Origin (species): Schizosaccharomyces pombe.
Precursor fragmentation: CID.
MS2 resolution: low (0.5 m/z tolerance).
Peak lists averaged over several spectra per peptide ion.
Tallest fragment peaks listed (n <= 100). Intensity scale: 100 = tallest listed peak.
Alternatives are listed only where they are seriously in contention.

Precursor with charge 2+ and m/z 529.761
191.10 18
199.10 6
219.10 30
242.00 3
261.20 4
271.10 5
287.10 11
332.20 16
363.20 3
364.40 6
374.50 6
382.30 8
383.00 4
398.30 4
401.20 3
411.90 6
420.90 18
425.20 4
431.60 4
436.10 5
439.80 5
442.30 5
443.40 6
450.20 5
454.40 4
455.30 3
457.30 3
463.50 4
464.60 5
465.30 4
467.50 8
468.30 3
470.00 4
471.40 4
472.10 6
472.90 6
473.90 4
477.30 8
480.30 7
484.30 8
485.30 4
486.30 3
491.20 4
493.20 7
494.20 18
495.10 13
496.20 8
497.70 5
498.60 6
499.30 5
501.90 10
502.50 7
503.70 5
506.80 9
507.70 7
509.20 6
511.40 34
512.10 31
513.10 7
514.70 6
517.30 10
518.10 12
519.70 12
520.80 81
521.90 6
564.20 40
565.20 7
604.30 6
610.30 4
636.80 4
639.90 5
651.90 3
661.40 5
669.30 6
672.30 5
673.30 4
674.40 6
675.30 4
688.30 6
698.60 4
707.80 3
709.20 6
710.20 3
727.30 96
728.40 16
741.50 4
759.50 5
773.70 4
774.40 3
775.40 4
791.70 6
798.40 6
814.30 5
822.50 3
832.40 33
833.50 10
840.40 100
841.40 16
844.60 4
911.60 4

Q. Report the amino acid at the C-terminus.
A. Residue: lysine (K).

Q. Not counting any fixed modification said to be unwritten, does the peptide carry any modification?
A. Modifications to report: none.

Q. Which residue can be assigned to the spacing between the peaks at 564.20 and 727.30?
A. The interval measures 163.10 and matches tyrosine (Y), residue mass 163.06.

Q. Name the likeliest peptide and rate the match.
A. AFLYSNTDK
Confidence: near certain

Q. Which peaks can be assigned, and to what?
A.
- a2, 191.10
- b2, 219.10
- b3, 332.20
- y3, 363.20
- y7 2+, 420.90
- y4, 477.30
- y8 2+, 494.20
- prec-H2O 2+, 520.80
- y5, 564.20
- y5 M+1, 565.20
- y6, 727.30
- y6 M+1, 728.40
- y7, 840.40
- y7 M+1, 841.40

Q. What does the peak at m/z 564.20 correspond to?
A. m/z 564.20: y5, the last 5 residues (SNTDK), charge 1+.